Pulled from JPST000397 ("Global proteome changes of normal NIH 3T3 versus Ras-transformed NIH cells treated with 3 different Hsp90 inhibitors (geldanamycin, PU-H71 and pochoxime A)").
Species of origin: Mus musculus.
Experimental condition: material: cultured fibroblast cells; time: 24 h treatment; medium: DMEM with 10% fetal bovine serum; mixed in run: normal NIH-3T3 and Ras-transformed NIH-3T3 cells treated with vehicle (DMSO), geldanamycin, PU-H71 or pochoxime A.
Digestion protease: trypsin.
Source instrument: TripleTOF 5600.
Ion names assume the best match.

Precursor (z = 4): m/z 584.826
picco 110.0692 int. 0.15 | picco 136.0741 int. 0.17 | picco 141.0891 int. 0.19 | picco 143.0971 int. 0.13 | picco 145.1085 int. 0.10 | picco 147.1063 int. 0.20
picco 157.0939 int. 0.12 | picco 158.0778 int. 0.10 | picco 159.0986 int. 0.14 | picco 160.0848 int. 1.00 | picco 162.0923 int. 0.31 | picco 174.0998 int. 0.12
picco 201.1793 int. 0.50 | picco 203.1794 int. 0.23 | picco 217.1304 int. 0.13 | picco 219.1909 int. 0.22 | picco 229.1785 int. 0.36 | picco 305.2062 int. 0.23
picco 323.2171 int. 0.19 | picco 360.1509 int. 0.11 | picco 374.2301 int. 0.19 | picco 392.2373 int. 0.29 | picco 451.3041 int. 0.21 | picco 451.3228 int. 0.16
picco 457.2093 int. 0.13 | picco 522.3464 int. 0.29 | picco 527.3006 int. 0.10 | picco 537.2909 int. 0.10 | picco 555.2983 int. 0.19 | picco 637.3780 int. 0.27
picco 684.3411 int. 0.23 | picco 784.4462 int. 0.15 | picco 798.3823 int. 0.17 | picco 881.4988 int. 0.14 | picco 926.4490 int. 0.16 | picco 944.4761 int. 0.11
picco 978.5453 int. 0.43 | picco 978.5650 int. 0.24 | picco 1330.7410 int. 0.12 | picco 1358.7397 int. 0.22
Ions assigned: 451.3228 y1, 522.3464 y2, 637.3780 y3, 784.4462 y4, 881.4988 y5, 978.5650 y6, 392.2373 b1, 555.2983 b2, 684.3411 b3, 798.3823 b4, 926.4490 b5, 1358.7397 b6, 537.2909 b2-H2O, 527.3006 a2, 1330.7410 a6, 360.1509 internal PFD, 136.0741 immonium Y
Likeliest peptide: (+304.21)-SYENQK(+304.21)PPFDAK(+304.21) [99%]
Modified residues: an iTRAQ 8-plex tag on the N-terminus, an iTRAQ 8-plex tag on K6 and an iTRAQ 8-plex tag on K12; Formula: C85[13C]21H166N25[15N]3O30; Matched intensity: 36%; Cleavages seen: 11 of 11; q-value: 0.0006; Protein: NADPH--cytochrome P450 reductase (Por, P37040); Location: 268-279; Protein's organism: Mus musculus; Measured neutral mass: 2335.275 Da; Order not fixed by the main ion series: none